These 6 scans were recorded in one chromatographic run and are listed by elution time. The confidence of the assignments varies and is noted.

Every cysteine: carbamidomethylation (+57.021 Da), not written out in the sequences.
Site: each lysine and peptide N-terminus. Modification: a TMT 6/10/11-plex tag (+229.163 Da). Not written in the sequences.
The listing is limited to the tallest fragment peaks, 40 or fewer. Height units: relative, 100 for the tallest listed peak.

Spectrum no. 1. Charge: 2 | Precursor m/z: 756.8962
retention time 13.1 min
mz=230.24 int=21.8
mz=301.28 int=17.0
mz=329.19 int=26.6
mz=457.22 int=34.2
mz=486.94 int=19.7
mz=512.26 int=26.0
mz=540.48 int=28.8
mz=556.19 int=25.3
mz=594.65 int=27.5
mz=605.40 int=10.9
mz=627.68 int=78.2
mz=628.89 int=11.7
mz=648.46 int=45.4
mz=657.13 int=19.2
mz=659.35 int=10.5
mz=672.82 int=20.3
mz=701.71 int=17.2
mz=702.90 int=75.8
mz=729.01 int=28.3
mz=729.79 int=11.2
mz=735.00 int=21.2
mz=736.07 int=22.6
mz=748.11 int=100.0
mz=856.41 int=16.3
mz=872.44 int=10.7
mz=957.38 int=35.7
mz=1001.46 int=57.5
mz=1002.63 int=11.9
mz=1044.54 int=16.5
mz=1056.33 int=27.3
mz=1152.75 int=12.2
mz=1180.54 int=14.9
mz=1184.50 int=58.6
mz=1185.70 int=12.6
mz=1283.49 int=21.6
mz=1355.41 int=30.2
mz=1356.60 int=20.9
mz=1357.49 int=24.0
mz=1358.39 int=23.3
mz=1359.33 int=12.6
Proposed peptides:
* MALNHGEEQVR - low
Observed mass: 1511.778 Da
Fragment matches:
mz=230.24 int=21.8 annotation=?
mz=301.28 int=17.0 annotation=?
mz=329.19 int=26.6 annotation=?
mz=457.22 int=34.2 annotation=?
mz=486.94 int=19.7 annotation=?
mz=512.26 int=26.0 annotation=?
mz=540.48 int=28.8 annotation=?
mz=556.19 int=25.3 annotation=?
mz=594.65 int=27.5 annotation=?
mz=605.40 int=10.9 annotation=?
mz=627.68 int=78.2 annotation=?
mz=628.89 int=11.7 annotation=?
mz=648.46 int=45.4 annotation=?
mz=657.13 int=19.2 annotation=?
mz=659.35 int=10.5 annotation=b4+
mz=672.82 int=20.3 annotation=?
mz=701.71 int=17.2 annotation=?
mz=702.90 int=75.8 annotation=?
mz=729.01 int=28.3 annotation=?
mz=729.79 int=11.2 annotation=?
mz=735.00 int=21.2 annotation=?
mz=736.07 int=22.6 annotation=?
mz=748.11 int=100.0 annotation=precursor-H2O++
mz=856.41 int=16.3 annotation=?
mz=872.44 int=10.7 annotation=?
mz=957.38 int=35.7 annotation=?
mz=1001.46 int=57.5 annotation=?
mz=1002.63 int=11.9 annotation=?
mz=1044.54 int=16.5 annotation=?
mz=1056.33 int=27.3 annotation=?
mz=1152.75 int=12.2 annotation=y10+
mz=1180.54 int=14.9 annotation=?
mz=1184.50 int=58.6 annotation=?
mz=1185.70 int=12.6 annotation=?
mz=1283.49 int=21.6 annotation=?
mz=1355.41 int=30.2 annotation=?
mz=1356.60 int=20.9 annotation=?
mz=1357.49 int=24.0 annotation=?
mz=1358.39 int=23.3 annotation=?
mz=1359.33 int=12.6 annotation=?

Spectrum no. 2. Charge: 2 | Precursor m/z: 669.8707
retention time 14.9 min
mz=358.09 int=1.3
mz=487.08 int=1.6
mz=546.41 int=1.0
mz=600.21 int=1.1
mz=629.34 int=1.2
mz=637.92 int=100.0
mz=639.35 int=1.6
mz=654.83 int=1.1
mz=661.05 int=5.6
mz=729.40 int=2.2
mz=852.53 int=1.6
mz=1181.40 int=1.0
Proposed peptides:
* QELESM[Oxidation]K - medium
* QEIESM[Oxidation]K - very low
Observed mass: 1337.727 Da
Fragment matches, taking the likeliest candidate:
mz=358.09 int=1.3 annotation=?
mz=487.08 int=1.6 annotation=?
mz=546.41 int=1.0 annotation=?
mz=600.21 int=1.1 annotation=b3+
mz=629.34 int=1.2 annotation=?
mz=637.92 int=100.0 annotation=?
mz=639.35 int=1.6 annotation=?
mz=654.83 int=1.1 annotation=?
mz=661.05 int=5.6 annotation=?
mz=729.40 int=2.2 annotation=b4+
mz=852.53 int=1.6 annotation=?
mz=1181.40 int=1.0 annotation=?

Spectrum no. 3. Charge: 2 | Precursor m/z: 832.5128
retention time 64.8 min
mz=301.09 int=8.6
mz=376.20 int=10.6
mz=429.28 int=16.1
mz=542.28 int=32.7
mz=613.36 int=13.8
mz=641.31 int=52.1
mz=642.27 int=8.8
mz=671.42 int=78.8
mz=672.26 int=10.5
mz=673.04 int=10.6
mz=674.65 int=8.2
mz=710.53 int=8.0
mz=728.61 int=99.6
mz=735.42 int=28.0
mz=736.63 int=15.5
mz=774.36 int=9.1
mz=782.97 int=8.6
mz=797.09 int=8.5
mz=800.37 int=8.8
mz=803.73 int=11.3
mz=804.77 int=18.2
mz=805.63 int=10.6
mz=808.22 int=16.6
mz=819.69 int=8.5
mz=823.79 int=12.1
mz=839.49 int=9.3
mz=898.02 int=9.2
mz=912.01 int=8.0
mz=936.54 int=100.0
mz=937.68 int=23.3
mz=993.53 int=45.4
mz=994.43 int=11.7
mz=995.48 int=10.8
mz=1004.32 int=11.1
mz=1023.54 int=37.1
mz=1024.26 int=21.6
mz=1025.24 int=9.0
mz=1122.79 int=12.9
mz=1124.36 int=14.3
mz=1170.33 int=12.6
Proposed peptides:
* AQLVSPPAPPTK - high
Explained intensity: 56% | Protein match: WAS/WASL-interacting protein family member 3 (Wipf3, P0C7L0) | Observed mass: 1663.011 Da
Fragment matches:
mz=301.09 int=8.6 annotation=b1+
mz=376.20 int=10.6 annotation=y1+
mz=429.28 int=16.1 annotation=b2+
mz=542.28 int=32.7 annotation=b3+
mz=613.36 int=13.8 annotation=a4+
mz=641.31 int=52.1 annotation=b4+
mz=642.27 int=8.8 annotation=b4+ isotope
mz=671.42 int=78.8 annotation=y4+
mz=672.26 int=10.5 annotation=y4+ isotope
mz=673.04 int=10.6 annotation=?
mz=674.65 int=8.2 annotation=?
mz=710.53 int=8.0 annotation=b5-H2O+
mz=728.61 int=99.6 annotation=?
mz=735.42 int=28.0 annotation=?
mz=736.63 int=15.5 annotation=?
mz=774.36 int=9.1 annotation=?
mz=782.97 int=8.6 annotation=?
mz=797.09 int=8.5 annotation=?
mz=800.37 int=8.8 annotation=?
mz=803.73 int=11.3 annotation=?
mz=804.77 int=18.2 annotation=?
mz=805.63 int=10.6 annotation=?
mz=808.22 int=16.6 annotation=?
mz=819.69 int=8.5 annotation=?
mz=823.79 int=12.1 annotation=precursor-H2O++
mz=839.49 int=9.3 annotation=y6+
mz=898.02 int=9.2 annotation=?
mz=912.01 int=8.0 annotation=?
mz=936.54 int=100.0 annotation=y7+
mz=937.68 int=23.3 annotation=y7+ isotope
mz=993.53 int=45.4 annotation=b8+
mz=994.43 int=11.7 annotation=b8+ isotope
mz=995.48 int=10.8 annotation=?
mz=1004.32 int=11.1 annotation=?
mz=1023.54 int=37.1 annotation=y8+
mz=1024.26 int=21.6 annotation=?
mz=1025.24 int=9.0 annotation=?
mz=1122.79 int=12.9 annotation=?
mz=1124.36 int=14.3 annotation=?
mz=1170.33 int=12.6 annotation=?

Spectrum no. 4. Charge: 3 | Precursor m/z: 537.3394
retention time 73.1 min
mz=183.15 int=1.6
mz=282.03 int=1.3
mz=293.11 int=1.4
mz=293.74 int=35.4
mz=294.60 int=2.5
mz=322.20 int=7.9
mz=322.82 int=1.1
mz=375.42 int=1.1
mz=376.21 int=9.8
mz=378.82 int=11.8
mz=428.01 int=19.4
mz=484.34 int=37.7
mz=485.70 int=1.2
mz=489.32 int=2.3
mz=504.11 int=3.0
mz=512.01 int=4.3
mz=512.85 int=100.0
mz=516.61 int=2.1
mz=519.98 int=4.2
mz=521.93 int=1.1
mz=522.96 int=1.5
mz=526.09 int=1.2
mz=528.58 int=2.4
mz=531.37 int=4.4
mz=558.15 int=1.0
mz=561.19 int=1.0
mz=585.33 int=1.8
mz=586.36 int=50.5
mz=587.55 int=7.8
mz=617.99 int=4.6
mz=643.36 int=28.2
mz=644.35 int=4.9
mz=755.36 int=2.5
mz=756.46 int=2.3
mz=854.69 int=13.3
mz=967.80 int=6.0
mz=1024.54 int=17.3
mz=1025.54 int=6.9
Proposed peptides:
* NQSPVVLGPIK - high
Explained intensity: 85% | Protein match: Microtubule-associated protein 6 (Map6, Q7TSJ2) | Observed mass: 1608.996 Da
Fragment matches:
mz=183.15 int=1.6 annotation=?
mz=282.03 int=1.3 annotation=?
mz=293.11 int=1.4 annotation=?
mz=293.74 int=35.4 annotation=y3++
mz=294.60 int=2.5 annotation=?
mz=322.20 int=7.9 annotation=y4++
mz=322.82 int=1.1 annotation=?
mz=375.42 int=1.1 annotation=?
mz=376.21 int=9.8 annotation=y1+
mz=378.82 int=11.8 annotation=y5++
mz=428.01 int=19.4 annotation=b6++ or y6++
mz=484.34 int=37.7 annotation=b7++
mz=485.70 int=1.2 annotation=?
mz=489.32 int=2.3 annotation=y2+
mz=504.11 int=3.0 annotation=?
mz=512.01 int=4.3 annotation=?
mz=512.85 int=100.0 annotation=b8++
mz=516.61 int=2.1 annotation=?
mz=519.98 int=4.2 annotation=?
mz=521.93 int=1.1 annotation=?
mz=522.96 int=1.5 annotation=?
mz=526.09 int=1.2 annotation=?
mz=528.58 int=2.4 annotation=?
mz=531.37 int=4.4 annotation=?
mz=558.15 int=1.0 annotation=?
mz=561.19 int=1.0 annotation=?
mz=585.33 int=1.8 annotation=?
mz=586.36 int=50.5 annotation=y3+
mz=587.55 int=7.8 annotation=y3+ isotope
mz=617.99 int=4.6 annotation=b10++
mz=643.36 int=28.2 annotation=y4+
mz=644.35 int=4.9 annotation=y4+ isotope
mz=755.36 int=2.5 annotation=b5+
mz=756.46 int=2.3 annotation=?
mz=854.69 int=13.3 annotation=?
mz=967.80 int=6.0 annotation=?
mz=1024.54 int=17.3 annotation=b8+
mz=1025.54 int=6.9 annotation=b8+ isotope

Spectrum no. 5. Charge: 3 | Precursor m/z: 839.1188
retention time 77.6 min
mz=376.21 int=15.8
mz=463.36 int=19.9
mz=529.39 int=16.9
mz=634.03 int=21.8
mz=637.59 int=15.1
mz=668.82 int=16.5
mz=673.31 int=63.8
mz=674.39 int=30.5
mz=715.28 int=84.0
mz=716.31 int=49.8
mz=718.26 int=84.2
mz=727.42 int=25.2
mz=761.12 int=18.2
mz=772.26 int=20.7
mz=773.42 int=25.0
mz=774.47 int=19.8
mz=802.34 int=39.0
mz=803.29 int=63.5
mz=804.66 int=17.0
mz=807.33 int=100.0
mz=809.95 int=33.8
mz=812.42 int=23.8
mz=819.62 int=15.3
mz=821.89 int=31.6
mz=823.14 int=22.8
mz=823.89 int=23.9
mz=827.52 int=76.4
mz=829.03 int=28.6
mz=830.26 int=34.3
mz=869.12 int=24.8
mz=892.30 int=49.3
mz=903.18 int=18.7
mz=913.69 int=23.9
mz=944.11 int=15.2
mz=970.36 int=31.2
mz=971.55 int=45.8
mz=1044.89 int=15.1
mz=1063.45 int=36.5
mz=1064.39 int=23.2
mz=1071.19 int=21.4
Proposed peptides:
* QALMPVTPQASVCTSPGQGK - fairly high
Explained intensity: 41% | Observed mass: 2514.335 Da
Fragment matches:
mz=376.21 int=15.8 annotation=y1+
mz=463.36 int=19.9 annotation=?
mz=529.39 int=16.9 annotation=?
mz=634.03 int=21.8 annotation=b10++
mz=637.59 int=15.1 annotation=?
mz=668.82 int=16.5 annotation=?
mz=673.31 int=63.8 annotation=b4+
mz=674.39 int=30.5 annotation=b4+ isotope
mz=715.28 int=84.0 annotation=y5+
mz=716.31 int=49.8 annotation=y5+ isotope
mz=718.26 int=84.2 annotation=?
mz=727.42 int=25.2 annotation=?
mz=761.12 int=18.2 annotation=?
mz=772.26 int=20.7 annotation=?
mz=773.42 int=25.0 annotation=y13++
mz=774.47 int=19.8 annotation=?
mz=802.34 int=39.0 annotation=y6+
mz=803.29 int=63.5 annotation=?
mz=804.66 int=17.0 annotation=?
mz=807.33 int=100.0 annotation=b13++
mz=809.95 int=33.8 annotation=?
mz=812.42 int=23.8 annotation=?
mz=819.62 int=15.3 annotation=?
mz=821.89 int=31.6 annotation=?
mz=823.14 int=22.8 annotation=?
mz=823.89 int=23.9 annotation=y14++
mz=827.52 int=76.4 annotation=?
mz=829.03 int=28.6 annotation=?
mz=830.26 int=34.3 annotation=?
mz=869.12 int=24.8 annotation=?
mz=892.30 int=49.3 annotation=?
mz=903.18 int=18.7 annotation=?
mz=913.69 int=23.9 annotation=?
mz=944.11 int=15.2 annotation=?
mz=970.36 int=31.2 annotation=b7+
mz=971.55 int=45.8 annotation=?
mz=1044.89 int=15.1 annotation=?
mz=1063.45 int=36.5 annotation=y8+
mz=1064.39 int=23.2 annotation=y8+ isotope
mz=1071.19 int=21.4 annotation=?

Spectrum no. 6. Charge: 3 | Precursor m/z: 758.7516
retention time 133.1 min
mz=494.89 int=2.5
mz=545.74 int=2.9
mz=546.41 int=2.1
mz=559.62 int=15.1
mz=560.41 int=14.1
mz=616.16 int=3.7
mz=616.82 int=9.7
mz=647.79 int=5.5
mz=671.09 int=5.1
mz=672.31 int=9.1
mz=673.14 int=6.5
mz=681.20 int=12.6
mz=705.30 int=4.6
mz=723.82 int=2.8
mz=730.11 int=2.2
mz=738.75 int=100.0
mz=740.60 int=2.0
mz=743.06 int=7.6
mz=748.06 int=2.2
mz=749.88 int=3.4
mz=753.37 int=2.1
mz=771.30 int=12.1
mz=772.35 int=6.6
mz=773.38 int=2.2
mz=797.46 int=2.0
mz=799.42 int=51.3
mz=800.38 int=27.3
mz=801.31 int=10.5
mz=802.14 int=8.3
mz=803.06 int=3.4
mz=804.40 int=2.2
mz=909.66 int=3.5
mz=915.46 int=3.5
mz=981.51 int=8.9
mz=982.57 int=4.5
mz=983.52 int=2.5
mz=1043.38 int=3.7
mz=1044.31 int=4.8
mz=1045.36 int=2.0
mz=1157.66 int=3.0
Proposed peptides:
* ALEEVPIHIEDPPFPSVR - fairly high
Explained intensity: 70% | Protein match: F-actin-uncapping protein LRRC16A (Carmil1, Q6EDY6) | Observed mass: 2273.233 Da
Fragment matches:
mz=494.89 int=2.5 annotation=?
mz=545.74 int=2.9 annotation=?
mz=546.41 int=2.1 annotation=?
mz=559.62 int=15.1 annotation=b8++
mz=560.41 int=14.1 annotation=?
mz=616.16 int=3.7 annotation=?
mz=616.82 int=9.7 annotation=b9++
mz=647.79 int=5.5 annotation=?
mz=671.09 int=5.1 annotation=?
mz=672.31 int=9.1 annotation=b4+
mz=673.14 int=6.5 annotation=?
mz=681.20 int=12.6 annotation=b10++
mz=705.30 int=4.6 annotation=?
mz=723.82 int=2.8 annotation=?
mz=730.11 int=2.2 annotation=?
mz=738.75 int=100.0 annotation=b11++
mz=740.60 int=2.0 annotation=?
mz=743.06 int=7.6 annotation=?
mz=748.06 int=2.2 annotation=?
mz=749.88 int=3.4 annotation=?
mz=753.37 int=2.1 annotation=b5-H2O+
mz=771.30 int=12.1 annotation=b5+
mz=772.35 int=6.6 annotation=b5+ isotope
mz=773.38 int=2.2 annotation=?
mz=797.46 int=2.0 annotation=?
mz=799.42 int=51.3 annotation=y7+
mz=800.38 int=27.3 annotation=y7+ isotope
mz=801.31 int=10.5 annotation=?
mz=802.14 int=8.3 annotation=?
mz=803.06 int=3.4 annotation=?
mz=804.40 int=2.2 annotation=?
mz=909.66 int=3.5 annotation=?
mz=915.46 int=3.5 annotation=?
mz=981.51 int=8.9 annotation=b7+
mz=982.57 int=4.5 annotation=b7+ isotope
mz=983.52 int=2.5 annotation=?
mz=1043.38 int=3.7 annotation=y9+
mz=1044.31 int=4.8 annotation=?
mz=1045.36 int=2.0 annotation=?
mz=1157.66 int=3.0 annotation=?

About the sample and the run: Organisms in this study: Homo sapiens and Mus musculus. Recorded for this sample: material: hippocampus; tmt channels: Ubqln2 knockout and wild type littermates mixed; method: TMT10-plex SPS-MS3, Orbitrap Fusion; fraction: 1. Digest: trypsin. Ions fragmented via CID. Fragment tolerance: 0.5 m/z.